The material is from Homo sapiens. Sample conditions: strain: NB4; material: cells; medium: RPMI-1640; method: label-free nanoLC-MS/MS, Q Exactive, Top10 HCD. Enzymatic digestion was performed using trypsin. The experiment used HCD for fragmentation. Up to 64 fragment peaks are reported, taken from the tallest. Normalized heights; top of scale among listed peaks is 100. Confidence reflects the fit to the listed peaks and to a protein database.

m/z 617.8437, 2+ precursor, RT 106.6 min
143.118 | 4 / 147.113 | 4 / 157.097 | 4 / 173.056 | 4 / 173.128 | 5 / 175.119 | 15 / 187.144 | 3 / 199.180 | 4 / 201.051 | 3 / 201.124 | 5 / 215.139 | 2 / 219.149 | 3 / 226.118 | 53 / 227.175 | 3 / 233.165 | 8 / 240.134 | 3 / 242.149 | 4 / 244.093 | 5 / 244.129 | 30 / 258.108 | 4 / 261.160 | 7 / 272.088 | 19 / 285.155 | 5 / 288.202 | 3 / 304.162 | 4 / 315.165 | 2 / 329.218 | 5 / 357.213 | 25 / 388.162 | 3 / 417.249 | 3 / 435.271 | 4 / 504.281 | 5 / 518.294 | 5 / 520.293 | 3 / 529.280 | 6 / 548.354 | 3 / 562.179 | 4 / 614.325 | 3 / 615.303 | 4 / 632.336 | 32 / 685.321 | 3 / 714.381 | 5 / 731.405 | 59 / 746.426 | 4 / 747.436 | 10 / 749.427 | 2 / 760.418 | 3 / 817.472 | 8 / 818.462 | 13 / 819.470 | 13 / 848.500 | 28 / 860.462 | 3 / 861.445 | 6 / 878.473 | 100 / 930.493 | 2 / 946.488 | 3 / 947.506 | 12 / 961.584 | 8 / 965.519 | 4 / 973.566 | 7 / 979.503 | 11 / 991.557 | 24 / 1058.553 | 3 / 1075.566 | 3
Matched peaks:
y1 +R	175.119
y2 +E	304.162
y3 +L	417.249
y4 +T	518.294
y5 +N	632.336
y6 +V	731.405
y7 +F	878.473
y8 +L	991.557
b2 +(+43.01)-SL	244.129
b3 +L	357.213
b4 +F	504.281
y5-18	614.325
y6-17	714.381
y7-18	860.462
y7-17	861.445
b2-18	226.118
a3	329.218
internal-TL-28	187.144
internal-LL-28	199.180
internal-TL	215.139
internal-LL	227.175
internal-LF-28	233.165
internal-LF	261.160
internal-VNT	315.165
Proposed sequence: (+43.01)-SLLFVNTLER [99%]
Elemental formula: C55H91N15O17; Mass error: +0.9 ppm; Cleavages seen: 8 of 9; From protein: Probable ATP-dependent RNA helicase DDX56 (DDX56, Q9NY93); Location: 261-270; Neutral mass: 1233.673 Da